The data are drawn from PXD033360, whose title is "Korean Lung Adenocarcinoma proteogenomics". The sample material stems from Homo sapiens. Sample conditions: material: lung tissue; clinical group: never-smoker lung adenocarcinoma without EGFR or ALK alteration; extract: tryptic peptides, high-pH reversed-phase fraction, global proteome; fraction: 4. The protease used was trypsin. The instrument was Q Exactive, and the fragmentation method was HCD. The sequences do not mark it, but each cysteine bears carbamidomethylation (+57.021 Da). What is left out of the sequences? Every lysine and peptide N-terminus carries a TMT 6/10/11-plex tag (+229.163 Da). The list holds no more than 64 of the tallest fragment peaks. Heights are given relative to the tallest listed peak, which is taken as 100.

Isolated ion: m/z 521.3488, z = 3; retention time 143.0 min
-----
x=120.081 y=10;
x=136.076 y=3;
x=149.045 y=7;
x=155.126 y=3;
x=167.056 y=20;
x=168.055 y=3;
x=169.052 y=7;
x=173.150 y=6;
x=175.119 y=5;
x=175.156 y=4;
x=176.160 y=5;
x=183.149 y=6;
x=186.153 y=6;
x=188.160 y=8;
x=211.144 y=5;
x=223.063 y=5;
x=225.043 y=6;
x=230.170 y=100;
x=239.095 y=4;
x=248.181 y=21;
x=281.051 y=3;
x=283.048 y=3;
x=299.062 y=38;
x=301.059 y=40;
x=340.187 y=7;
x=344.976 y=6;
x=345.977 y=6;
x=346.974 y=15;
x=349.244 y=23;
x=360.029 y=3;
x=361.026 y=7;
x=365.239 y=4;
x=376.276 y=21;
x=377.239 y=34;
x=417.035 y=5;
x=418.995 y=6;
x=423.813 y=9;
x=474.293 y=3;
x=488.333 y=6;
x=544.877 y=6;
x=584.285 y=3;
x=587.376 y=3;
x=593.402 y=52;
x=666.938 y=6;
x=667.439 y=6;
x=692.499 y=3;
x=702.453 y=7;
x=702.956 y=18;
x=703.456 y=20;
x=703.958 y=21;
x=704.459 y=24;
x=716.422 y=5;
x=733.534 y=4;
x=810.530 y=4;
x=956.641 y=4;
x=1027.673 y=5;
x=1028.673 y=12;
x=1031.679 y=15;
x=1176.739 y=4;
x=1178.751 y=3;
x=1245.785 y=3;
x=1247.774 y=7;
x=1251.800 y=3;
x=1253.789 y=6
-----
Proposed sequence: FPLELKK
Assignment confidence: toss-up
Lower-ranked matches: FPLEIKK [toss-up]
Neutral mass: 1561.025 Da
Ion assignments for the leading candidate: 230.170: whole tag | 593.402: y6 2+ | 377.239: b1 | 349.244: a1 | 376.276: y1 | 120.081: imm(F) | 423.813: y3 2+ | 340.187: PLE internal | 488.333: y4 2+ | 544.877: y5 2+ | 716.422: b4 | 733.534: y2 | 810.530: PLELK internal | 587.376: b3 | 474.293: b2